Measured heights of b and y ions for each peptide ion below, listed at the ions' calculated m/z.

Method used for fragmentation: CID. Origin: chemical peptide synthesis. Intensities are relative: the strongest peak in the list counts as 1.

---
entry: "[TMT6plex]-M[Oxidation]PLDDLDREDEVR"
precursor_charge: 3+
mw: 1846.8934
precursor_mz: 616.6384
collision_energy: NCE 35
masses: [787.864,573.773,516.259,274.187,723.343,402.204,702.369,817.396,403.230,736.355,837.398,377.206,1045.507,601.308,518.257,647.299,175.119,665.829,459.717]
heights: [1.000,0.600,0.590,0.500,0.360,0.220,0.170,0.170,0.160,0.130,0.130,0.060,0.060,0.040,0.030,0.030,0.020,0.020,0.010]
ann: ["b11²⁺","y9²⁺","y8²⁺","y2","b10²⁺","y6²⁺","b4","b5","y3","y12²⁺","b12²⁺","b1","b7","b8²⁺","y4","y5","y1","b9²⁺","y7²⁺"]

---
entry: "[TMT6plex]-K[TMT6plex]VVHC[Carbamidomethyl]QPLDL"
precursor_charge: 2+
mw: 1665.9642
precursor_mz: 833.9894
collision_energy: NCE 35
masses: [768.442,605.860,710.929,1210.713,785.565,922.624,541.831,457.266,882.414,654.387,686.497,587.428,1082.655,745.355,981.482,1080.551]
heights: [1.000,0.410,0.200,0.110,0.100,0.100,0.070,0.050,0.050,0.040,0.040,0.030,0.030,0.010,0.010,0.010]
ann: ["b9²⁺","b6²⁺","b8²⁺","b6","b3","b4","b5²⁺","y4","y7","b7²⁺","b2","b1","b5","y6","y8","y9"]

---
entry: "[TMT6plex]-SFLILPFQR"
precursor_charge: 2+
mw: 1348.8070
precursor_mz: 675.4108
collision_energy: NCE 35
masses: [803.523,690.439,577.355,547.299,660.383,773.467,1033.619,464.271,886.551,317.202,1175.703,1047.644,303.178,450.246,900.576]
heights: [1.000,0.680,0.540,0.470,0.390,0.340,0.260,0.250,0.240,0.150,0.100,0.090,0.020,0.020,0.010]
ann: ["b5","b4","b3","y4","y5","y6","y8","b2","y7","b1","b8","b7","y2","y3","b6"]

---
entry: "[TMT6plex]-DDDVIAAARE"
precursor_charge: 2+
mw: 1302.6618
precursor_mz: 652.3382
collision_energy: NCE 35
masses: [575.251,729.425,578.812,844.452,460.224,787.404,674.319,858.441,929.478,630.357,959.479,345.197,517.273,1000.515,446.236,375.199,304.162]
heights: [1.000,0.875,0.472,0.389,0.375,0.278,0.264,0.222,0.194,0.167,0.167,0.153,0.111,0.111,0.042,0.028,0.014]
ann: ["b3","y7","b9²⁺","y8","b2","b5","b4","b6","b7","y6","y9","b1","y5","b8","y4","y3","y2"]

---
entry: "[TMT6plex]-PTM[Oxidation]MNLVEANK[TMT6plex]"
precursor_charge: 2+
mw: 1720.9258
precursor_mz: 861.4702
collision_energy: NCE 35
masses: [820.389,561.356,690.398,1161.585]
heights: [1.000,0.500,0.500,0.250]
ann: ["b5","y3","y4","b8"]

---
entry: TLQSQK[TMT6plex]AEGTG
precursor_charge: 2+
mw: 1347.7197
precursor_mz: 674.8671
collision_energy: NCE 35
masses: [558.288,567.801,637.351,586.827,915.546,986.583,1006.537,791.446,434.188,1115.626,493.795,919.505,343.198,363.151,430.230,458.277,624.343,1134.595,503.772,215.139,234.108,1172.647]
heights: [1.000,0.560,0.540,0.380,0.270,0.240,0.210,0.200,0.110,0.090,0.080,0.070,0.060,0.060,0.050,0.050,0.040,0.040,0.030,0.020,0.020,0.020]
ann: ["b5","y9²⁺","b10²⁺","b9²⁺","b6","b7","y8","y6","y5","b8","b7²⁺","y7","b3","y4","b4","b6²⁺","y10²⁺","y9","y8²⁺","b2","y3","b9"]

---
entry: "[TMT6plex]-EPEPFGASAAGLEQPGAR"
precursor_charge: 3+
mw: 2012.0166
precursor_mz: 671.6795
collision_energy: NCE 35
masses: [657.331,400.230,827.437,770.416,528.289,585.308,1186.594,359.213,898.474,829.429,957.488,1184.602,592.805,779.386,329.169,414.222,456.266,564.294,714.865,886.451,1056.543,1115.557,449.741,485.259,969.511,1243.616,1044.520,246.156,264.648,303.178,682.361,1127.580]
heights: [1.000,0.917,0.688,0.646,0.584,0.417,0.375,0.334,0.313,0.292,0.271,0.146,0.125,0.125,0.104,0.083,0.083,0.083,0.083,0.083,0.083,0.083,0.062,0.062,0.062,0.062,0.042,0.021,0.021,0.021,0.021,0.021]
ann: ["y6","y4","y8","y7","y5","b3","b10","b1","y9","b5","b7","y13","y13²⁺","y16²⁺","y6²⁺","y8²⁺","b2","y12²⁺","y15²⁺","b6","y11","b9","y9²⁺","y10²⁺","y10","b11","b8","y2","y5²⁺","y3","b4","y12"]

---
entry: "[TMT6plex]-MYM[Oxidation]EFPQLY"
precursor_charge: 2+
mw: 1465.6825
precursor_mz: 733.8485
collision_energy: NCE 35
masses: [947.420,520.277,1172.532,295.165,524.274,800.352,667.345]
heights: [1.000,0.551,0.184,0.061,0.061,0.061,0.041]
ann: ["b5","y4","b7","y2","b2","b4","y5"]

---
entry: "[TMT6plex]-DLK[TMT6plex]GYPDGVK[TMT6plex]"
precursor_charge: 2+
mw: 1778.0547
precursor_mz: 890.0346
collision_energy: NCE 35
masses: [1247.704,717.940,532.366,744.445,1035.624,624.355,376.276,815.539,964.530,1403.793,872.561,1434.872,345.197,661.398,1321.788,475.344,652.866,907.509,1304.725,458.281,647.393,702.400]
heights: [1.000,0.910,0.880,0.250,0.230,0.220,0.150,0.120,0.110,0.090,0.070,0.060,0.040,0.040,0.040,0.020,0.020,0.020,0.020,0.010,0.010,0.010]
ann: ["b7","y9²⁺","y3","y5","b5","b7²⁺","y1","b3","y7","b9","b4","y9","b1","y8²⁺","y8","y2","b8²⁺","y6","b8","b2","y4","b9²⁺"]

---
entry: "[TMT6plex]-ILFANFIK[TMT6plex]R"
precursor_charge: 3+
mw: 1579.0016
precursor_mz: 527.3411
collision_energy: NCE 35
masses: [619.385,703.452,456.338,788.487,603.407,562.843,343.254,674.444,175.119,935.555,396.768,489.308,453.790,645.461,977.609,323.234,1048.639,906.572,1124.678,532.377,792.529,266.692]
heights: [1.000,0.650,0.420,0.380,0.330,0.270,0.230,0.220,0.130,0.120,0.100,0.100,0.060,0.050,0.050,0.040,0.040,0.030,0.030,0.020,0.020,0.010]
ann: ["y8²⁺","b8²⁺","b2","b5","b3","y7²⁺","b1","b4","y1","b6","y4²⁺","y6²⁺","y5²⁺","y3","y6","y3²⁺","b7","y5","y7","y2","y4","y2²⁺"]

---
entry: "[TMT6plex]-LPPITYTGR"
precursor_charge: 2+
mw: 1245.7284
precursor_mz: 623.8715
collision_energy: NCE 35
masses: [904.489,343.254,452.748,807.436,597.299,751.492,914.555,404.222,440.307,650.444,1072.624,1015.603]
heights: [1.000,0.440,0.110,0.060,0.040,0.030,0.030,0.020,0.020,0.020,0.020,0.010]
ann: ["y8","b1","y8²⁺","y7","y5","b5","b6","y7²⁺","b2","b4","b8","b7"]

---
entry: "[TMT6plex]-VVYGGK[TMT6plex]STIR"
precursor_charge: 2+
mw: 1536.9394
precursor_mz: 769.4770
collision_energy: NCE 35
masses: [1209.715,1110.647,947.584,329.239,428.307,682.421,1363.835,591.370,625.879,705.413,605.361,890.562,1149.703,555.827,648.392,1250.751,476.283,1062.671,531.839,575.355,833.541,474.295,288.203,389.251,445.785,417.274]
heights: [1.000,0.840,0.580,0.550,0.440,0.340,0.310,0.260,0.220,0.220,0.170,0.120,0.100,0.090,0.090,0.080,0.070,0.070,0.050,0.050,0.050,0.040,0.030,0.030,0.020,0.010]
ann: ["y9","y8","y7","b1","b2","b9²⁺","b9","b3","b8²⁺","b5","y9²⁺","y6","b7","y8²⁺","b4","b8","y4","b6","b6²⁺","b7²⁺","y5","y7²⁺","y2","y3","y6²⁺","y5²⁺"]

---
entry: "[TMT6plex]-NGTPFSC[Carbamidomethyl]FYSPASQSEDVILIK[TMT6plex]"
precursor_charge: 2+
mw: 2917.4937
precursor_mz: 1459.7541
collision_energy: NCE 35
masses: [1390.630,1528.878,1303.598,1615.910,814.596,602.444,1140.535,1360.788,715.528,1145.698,1558.720,502.282,1778.974,993.466,489.360,1926.042,929.623,1773.810,746.403,833.435,1645.752,1209.117,1273.756,1431.826,1989.885,1058.666,716.416,1860.842,1259.641,1043.540,1288.151,764.943,1487.683]
heights: [1.000,0.990,0.860,0.620,0.450,0.370,0.350,0.290,0.270,0.250,0.230,0.200,0.200,0.190,0.160,0.150,0.140,0.140,0.130,0.120,0.120,0.090,0.090,0.090,0.090,0.070,0.040,0.040,0.030,0.020,0.020,0.010,0.010]
ann: ["b10","y12","b9","y13","y5","y3","b8","y10","y4","y8","b12","b3","y14","b7","y2","y15","y6","b14","b5","b6","b13","y19²⁺","y9","y11","b16","y7","y11²⁺","b15","y20²⁺","y16²⁺","y21²⁺","y12²⁺","b11"]